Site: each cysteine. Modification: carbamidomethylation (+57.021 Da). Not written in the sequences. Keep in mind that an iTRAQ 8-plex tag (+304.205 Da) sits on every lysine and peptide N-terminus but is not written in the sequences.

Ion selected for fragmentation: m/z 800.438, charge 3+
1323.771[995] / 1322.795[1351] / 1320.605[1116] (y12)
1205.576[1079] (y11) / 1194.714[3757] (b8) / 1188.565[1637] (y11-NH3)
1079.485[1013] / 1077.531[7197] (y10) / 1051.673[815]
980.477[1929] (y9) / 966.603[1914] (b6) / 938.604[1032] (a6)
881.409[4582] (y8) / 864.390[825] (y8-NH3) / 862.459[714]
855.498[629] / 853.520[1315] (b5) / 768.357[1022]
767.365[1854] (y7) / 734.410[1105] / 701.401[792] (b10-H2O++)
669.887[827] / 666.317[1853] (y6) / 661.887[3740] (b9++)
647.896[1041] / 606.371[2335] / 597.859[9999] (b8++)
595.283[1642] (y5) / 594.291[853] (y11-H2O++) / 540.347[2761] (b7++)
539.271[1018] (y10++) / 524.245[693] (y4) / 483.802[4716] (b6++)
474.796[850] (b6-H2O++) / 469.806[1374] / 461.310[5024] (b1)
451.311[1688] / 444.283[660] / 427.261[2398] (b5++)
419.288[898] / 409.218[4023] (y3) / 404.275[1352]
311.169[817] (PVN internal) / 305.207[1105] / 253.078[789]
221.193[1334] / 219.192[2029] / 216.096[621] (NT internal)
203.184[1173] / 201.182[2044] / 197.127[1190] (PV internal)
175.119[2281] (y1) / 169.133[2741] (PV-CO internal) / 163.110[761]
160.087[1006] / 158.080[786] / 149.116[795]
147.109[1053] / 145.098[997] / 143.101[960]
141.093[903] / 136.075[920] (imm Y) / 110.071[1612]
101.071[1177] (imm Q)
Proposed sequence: RPPPTLLDQPVNTAADYAR (confident, 99%)
Mods: only the fixed ones
Chemical formula: C99[13C]7H171N30[15N]O32
Share of listed intensity explained: 69%
Backbone bonds with an ion: 14 of 18
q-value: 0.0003

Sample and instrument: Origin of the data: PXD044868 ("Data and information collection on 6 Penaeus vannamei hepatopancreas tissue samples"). Organism: Penaeus vannamei. Sample conditions: material: hepatopancreas; treatment: white spot syndrome virus infection; time: 12 h post infection. Digestion protease: trypsin. MS instrument: Q Exactive HF.